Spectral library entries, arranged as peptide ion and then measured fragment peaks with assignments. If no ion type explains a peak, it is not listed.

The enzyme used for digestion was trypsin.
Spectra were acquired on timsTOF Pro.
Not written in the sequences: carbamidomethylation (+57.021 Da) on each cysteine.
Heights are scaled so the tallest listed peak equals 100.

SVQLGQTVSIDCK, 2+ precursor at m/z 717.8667
<peaks>
307.140 | 8 y2
315.164 | 45 b3
389.146 | 7 int. IDC
422.173 | 9 y3
428.245 | 13 b4
535.256 | 11 y4
613.320 | 11 b6
615.810 | 38 y11-H2O 2+
622.290 | 29 y5
624.821 | 24 y11 2+
709.353 | 43 p-NH3 2+
721.351 | 8 y6
795.422 | 10 b8-H2O
822.397 | 33 y7
932.444 | 14 y8-H2O
933.430 | 11 y8-NH3
950.455 | 25 y8
1007.479 | 56 y9
1120.566 | 18 y10
1248.629 | 7 y11
1434.724 | 100 p
</peaks>
Match confidence: near certain, 99%